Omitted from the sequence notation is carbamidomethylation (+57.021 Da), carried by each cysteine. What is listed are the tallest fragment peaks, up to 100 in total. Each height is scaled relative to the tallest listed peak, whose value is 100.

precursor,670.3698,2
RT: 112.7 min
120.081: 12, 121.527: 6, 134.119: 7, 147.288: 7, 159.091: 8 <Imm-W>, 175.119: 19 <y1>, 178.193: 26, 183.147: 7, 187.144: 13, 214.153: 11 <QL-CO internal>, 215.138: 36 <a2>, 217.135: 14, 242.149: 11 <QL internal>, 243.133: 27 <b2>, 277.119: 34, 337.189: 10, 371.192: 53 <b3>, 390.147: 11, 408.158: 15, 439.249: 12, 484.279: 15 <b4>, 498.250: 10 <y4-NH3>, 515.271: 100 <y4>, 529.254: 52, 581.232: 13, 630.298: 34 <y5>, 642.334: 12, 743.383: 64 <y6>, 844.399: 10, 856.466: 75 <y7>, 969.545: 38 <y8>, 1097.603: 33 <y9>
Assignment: LEQLLLDGPWR
Estimated probability: 99%
Alternatives: none in contention
Chemical formula: C62H98N16O17
Theoretical neutral mass: 1338.7296 Da
Precursor error: -3.4 ppm
Bond coverage: 7 of 10
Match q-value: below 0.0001
Measured neutral mass: 1338.725 Da
Order taken from the database: L1-E2, G8-W10

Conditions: The sample comes from Homo sapiens. Experimental condition: material: retinal pigment epithelium, organelle-enriched fraction; clinical group: no AMD (Minnesota Grading System stage 1). Digestion of the proteins employed trypsin. Note that the instrument was Orbitrap Fusion Lumos.